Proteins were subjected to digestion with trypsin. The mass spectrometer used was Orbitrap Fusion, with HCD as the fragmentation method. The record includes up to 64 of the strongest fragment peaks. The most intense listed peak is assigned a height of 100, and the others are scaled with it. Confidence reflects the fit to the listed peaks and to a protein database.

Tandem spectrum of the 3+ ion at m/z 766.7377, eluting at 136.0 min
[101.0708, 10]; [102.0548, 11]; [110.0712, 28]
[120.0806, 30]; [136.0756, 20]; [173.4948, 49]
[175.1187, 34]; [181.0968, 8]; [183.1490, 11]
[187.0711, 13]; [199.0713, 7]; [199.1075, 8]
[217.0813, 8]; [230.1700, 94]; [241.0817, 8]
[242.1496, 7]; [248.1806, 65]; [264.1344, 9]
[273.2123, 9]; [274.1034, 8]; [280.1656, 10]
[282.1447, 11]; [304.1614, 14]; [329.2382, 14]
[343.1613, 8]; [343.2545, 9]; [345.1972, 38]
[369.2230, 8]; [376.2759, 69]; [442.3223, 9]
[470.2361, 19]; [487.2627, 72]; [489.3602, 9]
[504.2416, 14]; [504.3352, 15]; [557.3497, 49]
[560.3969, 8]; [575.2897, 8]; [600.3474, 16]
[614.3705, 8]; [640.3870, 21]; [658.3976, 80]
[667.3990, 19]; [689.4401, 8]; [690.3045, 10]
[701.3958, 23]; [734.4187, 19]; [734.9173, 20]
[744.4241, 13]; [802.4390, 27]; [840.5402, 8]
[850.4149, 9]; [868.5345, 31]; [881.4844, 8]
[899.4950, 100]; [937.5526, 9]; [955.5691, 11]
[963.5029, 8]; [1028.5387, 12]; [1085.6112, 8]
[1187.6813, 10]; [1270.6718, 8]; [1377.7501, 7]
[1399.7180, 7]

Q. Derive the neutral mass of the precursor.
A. By the relation M = (m/z − 1.00728) × 3, M is 2297.191 Da.

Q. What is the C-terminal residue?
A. Arginine, symbol R.

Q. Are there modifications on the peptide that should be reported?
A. Yes, list a TMT 6/10/11-plex tag on the N-terminus.

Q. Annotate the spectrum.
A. 101.0708 imm Q, 102.0548 imm E, 175.1187 y1, 181.0968 internal TP-H2O, 187.0711 internal EG, 199.0713 internal DT-H2O, 199.1075 internal TP, 217.0813 internal DT, 230.1700 intact tag, 274.1034 internal SEG, 329.2382 b1, 442.3223 b2, 470.2361 y4-NH3, 487.2627 y4, 557.3497 b3, 600.3474 y5, 640.3870 b4-H2O, 658.3976 b4, 701.3958 y6, 802.4390 y7, 840.5402 a6, 868.5345 b6, 881.4844 y8-H2O, 899.4950 y8, 937.5526 b7-H2O, 955.5691 b7, 1028.5387 y9, 1270.6718 b10, 1399.7180 b11

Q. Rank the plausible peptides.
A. [TMT6plex]-VLDTPLSEGEEPTTLPSQR
Posterior probability: 99%
Runners-up: -

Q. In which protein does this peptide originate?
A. Spectrin beta chain (SPTB, A0A4X1UEV8), residues 2261 to 2279; the same sequence is also encoded elsewhere (other genes: 2).

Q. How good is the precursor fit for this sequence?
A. That is an error of -1.8 ppm, since the calculated m/z is 766.7391.